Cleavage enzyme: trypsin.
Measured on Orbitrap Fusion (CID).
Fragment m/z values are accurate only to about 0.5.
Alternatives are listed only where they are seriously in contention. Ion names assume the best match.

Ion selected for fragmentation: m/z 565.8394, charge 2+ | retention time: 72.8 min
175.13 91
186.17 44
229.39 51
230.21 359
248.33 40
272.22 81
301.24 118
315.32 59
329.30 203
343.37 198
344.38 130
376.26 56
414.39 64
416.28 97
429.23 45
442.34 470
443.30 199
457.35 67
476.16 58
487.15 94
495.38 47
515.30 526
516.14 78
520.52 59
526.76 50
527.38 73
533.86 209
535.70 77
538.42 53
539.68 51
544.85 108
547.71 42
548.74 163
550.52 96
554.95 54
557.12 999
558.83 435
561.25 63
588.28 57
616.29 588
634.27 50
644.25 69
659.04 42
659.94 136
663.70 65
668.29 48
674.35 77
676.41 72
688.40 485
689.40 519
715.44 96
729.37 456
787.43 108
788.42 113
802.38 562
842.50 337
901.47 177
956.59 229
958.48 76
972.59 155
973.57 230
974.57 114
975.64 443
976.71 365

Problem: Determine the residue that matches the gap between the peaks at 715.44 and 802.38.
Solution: Subtraction gives 86.94, which matches the residue mass of serine (S) (87.03).

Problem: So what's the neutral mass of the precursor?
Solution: With 1.00728 as the proton mass, (m/z − 1.00728) × 2 = 1129.664 Da.

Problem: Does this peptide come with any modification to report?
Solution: Yes, report a TMT 6/10/11-plex tag on the N-terminus.

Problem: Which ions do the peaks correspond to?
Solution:
175.13: y1 +R
515.30: y4 +LIN
644.25: y5 +E
715.44: y6 +A
802.38: y7 +S
329.30: b1 +[+229.1629]-V
416.28: b2 +S
487.15: b3 +A
616.29: b4 +E
729.37: b5 +L
842.50: b6 +I
956.59: b7 +N
301.24: a1
588.28: a4
557.12: parent-18^2
516.14: y4 iso1

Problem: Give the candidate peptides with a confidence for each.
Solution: [+229.1629]-VSAELINR
Reliability: 0.99

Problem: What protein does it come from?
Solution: 40S ribosomal protein S20 (PAPYR_1964, A0ABQ8UUI0), residues 38 to 45.

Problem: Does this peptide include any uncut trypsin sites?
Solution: No, none.